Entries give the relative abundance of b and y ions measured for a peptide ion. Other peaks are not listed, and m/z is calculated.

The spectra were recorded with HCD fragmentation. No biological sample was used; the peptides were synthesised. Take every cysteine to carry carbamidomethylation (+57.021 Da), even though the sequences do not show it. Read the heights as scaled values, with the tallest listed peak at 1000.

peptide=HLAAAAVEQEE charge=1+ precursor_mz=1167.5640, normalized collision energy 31
251.1503 | 530 "b2" / 322.1874 | 290 "b3"
393.2245 | 530 "b4" / 464.2616 | 600 "b5"
535.2987 | 1000 "b6" / 634.3671 | 700 "b7"
763.4097 | 410 "b8" / 891.4683 | 260 "b9"
1020.5109 | 240 "b10"

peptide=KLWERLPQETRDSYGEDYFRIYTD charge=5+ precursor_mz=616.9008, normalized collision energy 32
134.0448 | 1000 "y1" / 235.0925 | 553 "y2"
242.1863 | 118 "b2" / 357.2083 | 39 "b5^2"
398.1558 | 53 "y3" / 413.7503 | 26 "b6^2"
428.2656 | 26 "b3" / 462.2767 | 26 "b7^2"
518.2792 | 39 "b12^3" / 526.3060 | 26 "b8^2"
547.2899 | 66 "b13^3" / 590.8273 | 53 "b9^2"
601.6443 | 39 "b14^3" / 620.6515 | 132 "b15^3"
663.6656 | 145 "b16^3" / 667.3409 | 250 "y5"
702.0080 | 448 "b17^3" / 756.3624 | 39 "b18^3"
805.3853 | 105 "b19^3" / 814.4094 | 290 "y6"
857.4189 | 197 "b20^3" / 895.1136 | 132 "b21^3"
930.4736 | 92 "b15^2" / 949.4681 | 92 "b22^3"
1052.5083 | 184 "b17^2"

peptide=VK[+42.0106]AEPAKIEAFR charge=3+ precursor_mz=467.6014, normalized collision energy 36
171.1128 | 20 "b3^2" / 175.1190 | 350 "y1"
270.1812 | 350 "b2" / 322.1874 | 80 "y2"
341.2183 | 230 "b3" / 382.2267 | 180 "y6^2"
393.2245 | 420 "y3" / 417.7452 | 80 "y7^2"
466.2716 | 810 "y8^2" / 470.2609 | 180 "b4"
522.2671 | 870 "y4" / 530.7929 | 30 "y9^2"
566.3115 | 70 "y10^2" / 635.3511 | 1000 "y5"
638.3508 | 40 "b6" / 651.3643 | 130 "y11^2"
763.4461 | 490 "y6" / 834.4832 | 370 "y7"
931.5359 | 870 "y8" / 1060.5786 | 110 "y9"
1131.6157 | 70 "y10"

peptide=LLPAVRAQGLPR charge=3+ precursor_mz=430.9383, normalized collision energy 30
175.1190 | 20 "y1" / 227.1754 | 50 "b2"
272.1717 | 20 "y2" / 399.2407 | 10 "y7^2"
442.2773 | 20 "y4" / 448.7749 | 150 "y8^2"
484.2934 | 410 "y9^2" / 532.8198 | 1000 "y10^2"
589.3618 | 20 "y11^2" / 641.3729 | 20 "y6"